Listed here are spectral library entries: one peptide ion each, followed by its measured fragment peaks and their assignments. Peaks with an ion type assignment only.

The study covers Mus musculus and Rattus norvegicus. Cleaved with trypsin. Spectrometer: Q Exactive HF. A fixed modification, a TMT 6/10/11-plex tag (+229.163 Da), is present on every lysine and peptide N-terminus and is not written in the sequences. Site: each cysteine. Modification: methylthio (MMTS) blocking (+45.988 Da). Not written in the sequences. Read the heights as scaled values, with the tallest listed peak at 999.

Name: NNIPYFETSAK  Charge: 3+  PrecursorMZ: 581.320
(120.0803 m/z, 727) immonium F;
(136.0750 m/z, 58) immonium Y;
(230.1687 m/z, 369) tag ion;
(233.1268 m/z, 206) internal PY-CO;
(249.1218 m/z, 67) internal FE-CO;
(261.1216 m/z, 97) internal PY;
(277.1165 m/z, 98) internal FE;
(316.2158 m/z, 94) a1;
(344.2109 m/z, 314) b1;
(376.2733 m/z, 424) y1;
(408.1895 m/z, 45) internal PYF;
(430.2586 m/z, 292) a2;
(441.2277 m/z, 15) b2-NH3;
(447.2461 m/z, 16) y6-H2O++;
(447.3102 m/z, 439) y2;
(458.2533 m/z, 999) b2;
(534.3420 m/z, 404) y3;
(537.2319 m/z, 49) internal PYFE;
(543.3421 m/z, 348) a3;
(571.3369 m/z, 808) b3;
(617.3790 m/z, 19) y4-H2O;
(635.3887 m/z, 310) y4;
(668.3904 m/z, 35) b4;
(746.4207 m/z, 79) y5-H2O;
(764.4291 m/z, 122) y5;
(803.4543 m/z, 97) a5;
(831.4517 m/z, 402) b5;
(893.4888 m/z, 43) y6-H2O;
(911.4951 m/z, 64) y6;
(950.5248 m/z, 45) a6;
(978.5166 m/z, 91) b6;
(1074.5616 m/z, 16) y7;
(1107.5645 m/z, 39) b7
Confidence in the match: firm

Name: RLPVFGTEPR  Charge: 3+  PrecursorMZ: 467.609
(112.0864 m/z, 103) immonium R-NH3;
(120.0803 m/z, 404) immonium F;
(157.1076 m/z, 20) y1-H2O;
(158.0914 m/z, 146) y1-NH3;
(169.1327 m/z, 102) internal PV-CO;
(175.1180 m/z, 378) y1;
(193.6382 m/z, 157) b1++;
(197.1272 m/z, 36) internal PV;
(205.0962 m/z, 28) internal FG;
(230.1688 m/z, 178) tag ion;
(254.1594 m/z, 73) y2-H2O;
(255.1435 m/z, 256) y2-NH3;
(272.1701 m/z, 999) y2;
(386.2690 m/z, 77) b1;
(421.7740 m/z, 43) b5++;
(450.2836 m/z, 85) b6++;
(482.3255 m/z, 379) b2-NH3;
(491.8020 m/z, 74) b7-H2O++;
(500.8073 m/z, 175) b7++;
(559.2797 m/z, 179) y5;
(565.3284 m/z, 602) b8++;
(678.4475 m/z, 108) b4-NH3;
(706.3479 m/z, 185) y6
Confidence in the match: firm

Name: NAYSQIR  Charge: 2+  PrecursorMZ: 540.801
(112.0864 m/z, 115) immonium R-NH3;
(136.0749 m/z, 544) immonium Y;
(158.0914 m/z, 575) y1-NH3;
(175.1181 m/z, 784) y1;
(207.1115 m/z, 99) internal AY-CO;
(216.0964 m/z, 138) internal SQ;
(230.1686 m/z, 999) tag ion;
(235.1062 m/z, 96) internal AY;
(251.1008 m/z, 110) internal YS;
(271.1741 m/z, 137) y2-NH3;
(288.2006 m/z, 95) y2;
(316.2164 m/z, 301) a1;
(344.2106 m/z, 819) b1;
(387.2521 m/z, 439) a2;
(415.2477 m/z, 847) b2;
(503.2916 m/z, 80) y4;
(532.2884 m/z, 281) precursor-NH3++;
(550.3146 m/z, 106) a3;
(578.3095 m/z, 510) b3;
(647.3310 m/z, 112) b4-H2O;
(665.3422 m/z, 332) b4;
(737.3918 m/z, 306) y6;
(775.3890 m/z, 108) b5-H2O;
(793.4014 m/z, 705) b5
Confidence in the match: firm

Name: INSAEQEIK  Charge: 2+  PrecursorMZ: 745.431
(230.1686 m/z, 999) tag ion;
(315.2572 m/z, 52) a1;
(343.2513 m/z, 218) b1;
(376.2732 m/z, 136) y1;
(457.2942 m/z, 166) b2;
(489.3559 m/z, 101) y2;
(516.3311 m/z, 60) a3;
(526.3154 m/z, 36) b3-H2O;
(544.3267 m/z, 36) b3;
(615.3622 m/z, 35) b4;
(736.9227 m/z, 37) precursor-NH3++;
(737.4203 m/z, 53) precursor-NH3++ M+1;
(875.5015 m/z, 50) y5;
(1001.5048 m/z, 44) b7;
(1147.6111 m/z, 125) y8
Confidence in the match: firm

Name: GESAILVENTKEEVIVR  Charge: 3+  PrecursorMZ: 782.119
(112.0865 m/z, 37) immonium R-NH3;
(158.0912 m/z, 153) y1-NH3;
(175.1180 m/z, 770) y1;
(185.1637 m/z, 158) internal LV-CO;
(213.1583 m/z, 37) internal LV;
(230.1685 m/z, 999) tag ion;
(257.1587 m/z, 70) y2-NH3;
(259.1948 m/z, 80) a1;
(272.1590 m/z, 46) internal SAI;
(274.1859 m/z, 85) y2;
(287.1894 m/z, 90) b1;
(387.2675 m/z, 54) y3;
(388.2365 m/z, 89) a2;
(416.2307 m/z, 422) b2;
(475.2685 m/z, 193) a3;
(486.3380 m/z, 250) y4;
(503.2635 m/z, 605) b3;
(546.3063 m/z, 501) a4;
(574.3002 m/z, 802) b4;
(615.3787 m/z, 83) y5;
(658.8870 m/z, 317) y9++;
(659.3868 m/z, 357) a5;
(687.3833 m/z, 615) b5;
(772.9445 m/z, 61) y11++;
(776.1094 m/z, 152) precursor-H2O+++;
(776.4452 m/z, 581) precursor-NH3+++;
(800.4655 m/z, 419) b6;
(865.4843 m/z, 146) b12++;
(899.5375 m/z, 173) b7;
(930.0068 m/z, 198) b13++;
(965.0585 m/z, 160) y15++;
(979.5379 m/z, 261) b14++;
(1028.5782 m/z, 60) b8;
(1029.5823 m/z, 71) y16++;
(1036.0784 m/z, 239) b15++;
(1085.6158 m/z, 200) b16++;
(1086.1154 m/z, 371) b16++ M+1
Confidence in the match: firm